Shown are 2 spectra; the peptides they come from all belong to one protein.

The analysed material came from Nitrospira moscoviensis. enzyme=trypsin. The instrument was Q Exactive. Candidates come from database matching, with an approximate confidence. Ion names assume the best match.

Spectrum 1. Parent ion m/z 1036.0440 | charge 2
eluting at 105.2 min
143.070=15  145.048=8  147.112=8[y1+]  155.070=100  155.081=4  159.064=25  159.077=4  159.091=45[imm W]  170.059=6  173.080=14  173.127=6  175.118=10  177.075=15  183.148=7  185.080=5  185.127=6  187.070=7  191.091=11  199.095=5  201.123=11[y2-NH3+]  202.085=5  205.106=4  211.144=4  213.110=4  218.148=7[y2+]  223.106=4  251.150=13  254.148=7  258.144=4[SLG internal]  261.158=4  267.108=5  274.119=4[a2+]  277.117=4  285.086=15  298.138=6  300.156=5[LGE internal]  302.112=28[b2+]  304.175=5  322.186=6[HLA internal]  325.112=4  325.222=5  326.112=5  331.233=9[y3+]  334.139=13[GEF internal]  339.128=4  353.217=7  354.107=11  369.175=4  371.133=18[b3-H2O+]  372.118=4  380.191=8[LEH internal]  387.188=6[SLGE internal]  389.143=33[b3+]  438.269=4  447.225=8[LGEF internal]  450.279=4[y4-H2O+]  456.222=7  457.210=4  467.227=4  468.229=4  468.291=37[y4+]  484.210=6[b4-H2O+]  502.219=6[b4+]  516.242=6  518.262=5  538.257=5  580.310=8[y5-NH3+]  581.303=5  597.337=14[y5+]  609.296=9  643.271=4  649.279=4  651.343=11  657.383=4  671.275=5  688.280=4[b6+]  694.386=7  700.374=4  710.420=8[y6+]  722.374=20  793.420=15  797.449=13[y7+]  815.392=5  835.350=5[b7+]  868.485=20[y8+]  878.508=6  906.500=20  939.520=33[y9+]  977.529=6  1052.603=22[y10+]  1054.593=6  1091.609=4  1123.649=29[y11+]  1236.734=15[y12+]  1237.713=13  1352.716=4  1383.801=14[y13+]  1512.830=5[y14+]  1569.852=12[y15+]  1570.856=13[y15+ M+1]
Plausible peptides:
1) WDSLGEFLALAASLEHLAK, 99%

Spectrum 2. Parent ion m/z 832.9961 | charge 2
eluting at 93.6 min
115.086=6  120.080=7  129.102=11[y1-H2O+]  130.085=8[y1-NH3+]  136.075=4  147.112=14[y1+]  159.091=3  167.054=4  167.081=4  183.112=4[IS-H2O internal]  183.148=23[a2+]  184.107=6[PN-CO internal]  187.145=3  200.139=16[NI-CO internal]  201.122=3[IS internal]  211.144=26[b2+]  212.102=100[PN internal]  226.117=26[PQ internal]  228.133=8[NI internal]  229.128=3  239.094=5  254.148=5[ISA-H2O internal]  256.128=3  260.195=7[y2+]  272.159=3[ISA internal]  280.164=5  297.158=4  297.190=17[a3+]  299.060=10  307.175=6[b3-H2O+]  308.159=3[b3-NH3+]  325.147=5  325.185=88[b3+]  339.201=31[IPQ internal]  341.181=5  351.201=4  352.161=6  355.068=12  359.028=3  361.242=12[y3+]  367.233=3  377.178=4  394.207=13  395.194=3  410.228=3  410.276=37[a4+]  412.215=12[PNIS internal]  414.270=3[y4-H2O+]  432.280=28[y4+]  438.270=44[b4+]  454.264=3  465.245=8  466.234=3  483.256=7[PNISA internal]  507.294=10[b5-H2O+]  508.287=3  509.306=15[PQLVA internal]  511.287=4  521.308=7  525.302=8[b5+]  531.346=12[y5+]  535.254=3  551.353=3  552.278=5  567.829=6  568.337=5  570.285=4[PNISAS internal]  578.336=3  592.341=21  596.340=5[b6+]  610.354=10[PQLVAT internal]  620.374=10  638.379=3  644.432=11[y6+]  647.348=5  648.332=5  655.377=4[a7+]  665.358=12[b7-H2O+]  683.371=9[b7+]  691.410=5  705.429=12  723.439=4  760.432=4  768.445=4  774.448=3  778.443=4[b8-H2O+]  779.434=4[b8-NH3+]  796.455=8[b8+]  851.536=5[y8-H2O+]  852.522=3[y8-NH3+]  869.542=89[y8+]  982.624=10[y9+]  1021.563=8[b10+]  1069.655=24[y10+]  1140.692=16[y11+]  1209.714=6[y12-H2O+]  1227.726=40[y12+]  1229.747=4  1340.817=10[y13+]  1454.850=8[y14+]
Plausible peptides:
1) LPNISASIPQLVATIK, 99%

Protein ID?
Isocitrate dehydrogenase [NADP] (idh, A0A0K2G8E9).

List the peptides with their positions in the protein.
LPNISASIPQLVATIK (84-99), WDSLGEFLALAASLEHLAK (602-620).

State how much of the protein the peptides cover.
In residues: 35 of 743, or 5%.